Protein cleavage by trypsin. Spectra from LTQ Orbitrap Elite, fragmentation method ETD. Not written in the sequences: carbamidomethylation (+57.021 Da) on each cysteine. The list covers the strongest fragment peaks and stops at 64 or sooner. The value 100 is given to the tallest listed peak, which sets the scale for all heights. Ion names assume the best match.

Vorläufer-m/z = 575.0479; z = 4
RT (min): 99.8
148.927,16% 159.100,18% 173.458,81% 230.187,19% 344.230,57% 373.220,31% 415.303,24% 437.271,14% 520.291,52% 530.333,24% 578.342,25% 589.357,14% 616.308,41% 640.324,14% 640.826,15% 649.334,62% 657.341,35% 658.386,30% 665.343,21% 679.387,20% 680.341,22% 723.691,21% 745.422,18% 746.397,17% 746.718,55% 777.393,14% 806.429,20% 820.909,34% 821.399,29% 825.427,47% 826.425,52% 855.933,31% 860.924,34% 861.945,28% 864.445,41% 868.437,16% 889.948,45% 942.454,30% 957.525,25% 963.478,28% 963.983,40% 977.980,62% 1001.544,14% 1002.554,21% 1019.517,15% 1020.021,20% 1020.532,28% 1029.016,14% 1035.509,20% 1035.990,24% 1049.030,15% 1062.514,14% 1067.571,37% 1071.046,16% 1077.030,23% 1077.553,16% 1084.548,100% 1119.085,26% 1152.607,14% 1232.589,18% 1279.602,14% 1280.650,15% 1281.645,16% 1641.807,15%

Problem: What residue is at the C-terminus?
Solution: Lysine, written K.

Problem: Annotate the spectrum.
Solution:
230.19	c2
344.23	c3
373.22	z3
520.29	z4
578.34	c5
616.31	z10++
640.32	c11++
640.83	c11++ iso1
649.33	z5
679.39	c6
680.34	z11++
825.43	c14++
826.43	c7
860.92	z14++
889.95	c15++
963.48	c16++
963.98	c16++ iso1
977.98	z16++
1019.52	z8
1020.02	c17++
1020.53	z8+H
1067.57	c9
1084.55	c18++

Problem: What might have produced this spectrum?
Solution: {"IVNHPTM[Oxidation]LQDPDVREFLEK": 0.99}

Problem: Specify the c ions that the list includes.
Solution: c2, c3, c5, c6, c7, c9, c11, c14, c15, c16, c17 and c18.

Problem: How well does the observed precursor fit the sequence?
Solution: Error in ppm: +4.5 (calculated m/z 575.0453).